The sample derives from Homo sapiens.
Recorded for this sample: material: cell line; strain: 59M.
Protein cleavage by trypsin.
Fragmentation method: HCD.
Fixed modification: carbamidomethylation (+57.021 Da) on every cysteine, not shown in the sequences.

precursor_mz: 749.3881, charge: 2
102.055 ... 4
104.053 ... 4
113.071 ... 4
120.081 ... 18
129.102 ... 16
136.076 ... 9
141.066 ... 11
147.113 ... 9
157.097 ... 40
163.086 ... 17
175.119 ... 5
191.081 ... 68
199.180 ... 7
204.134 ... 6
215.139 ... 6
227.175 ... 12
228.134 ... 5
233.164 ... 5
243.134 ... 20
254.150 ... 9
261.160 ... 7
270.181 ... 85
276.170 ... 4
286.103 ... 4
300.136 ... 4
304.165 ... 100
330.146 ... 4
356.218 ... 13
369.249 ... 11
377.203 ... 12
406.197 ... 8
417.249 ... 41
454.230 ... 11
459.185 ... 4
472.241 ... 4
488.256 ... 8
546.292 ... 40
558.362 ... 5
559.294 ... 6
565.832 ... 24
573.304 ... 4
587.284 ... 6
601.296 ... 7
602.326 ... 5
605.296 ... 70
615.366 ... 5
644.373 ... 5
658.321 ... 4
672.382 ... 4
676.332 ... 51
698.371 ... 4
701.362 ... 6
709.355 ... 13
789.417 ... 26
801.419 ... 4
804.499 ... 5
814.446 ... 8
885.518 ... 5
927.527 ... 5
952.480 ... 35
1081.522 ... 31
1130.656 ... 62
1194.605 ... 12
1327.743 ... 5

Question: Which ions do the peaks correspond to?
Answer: 102.055 immonium E, 104.053 immonium M, 120.081 immonium F, 129.102 y_1-H2O+, 136.076 immonium Y, 147.113 y_1+, 163.086 a_1+, 191.081 b_1+, 199.180 internal LL-CO, 215.139 internal LE-CO, 227.175 internal LL, 243.134 internal LE, 276.170 a_2+, 300.136 internal APM, 304.165 b_2+, 330.146 internal PMT, 356.218 internal LLE, 377.203 y_3+, 406.197 internal LEY, 417.249 b_3+, 546.292 b_4+, 587.284 y_5-H2O+, 605.296 y_5+, 658.321 y_6-H2O+, 676.332 y_6+, 709.355 b_5+, 789.417 y_7+, 952.480 y_8+, 1081.522 y_9+, 1194.605 y_10+

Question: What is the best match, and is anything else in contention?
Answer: [Carbamyl]-FLLEYIAPMTEK
Confidence: 99%

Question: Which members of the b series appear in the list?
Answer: b1, b2, b3, b4 and b5.

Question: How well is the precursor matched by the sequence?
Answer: The theoretical m/z is 749.3865, which gives an error of +2.1 ppm.

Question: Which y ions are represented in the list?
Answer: y1, y3, y5, y6, y7, y8, y9 and y10.

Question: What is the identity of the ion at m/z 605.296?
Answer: The identity of the m/z 605.296 peak is y_5+: the last 5 residues (PMTEK), charge 1+.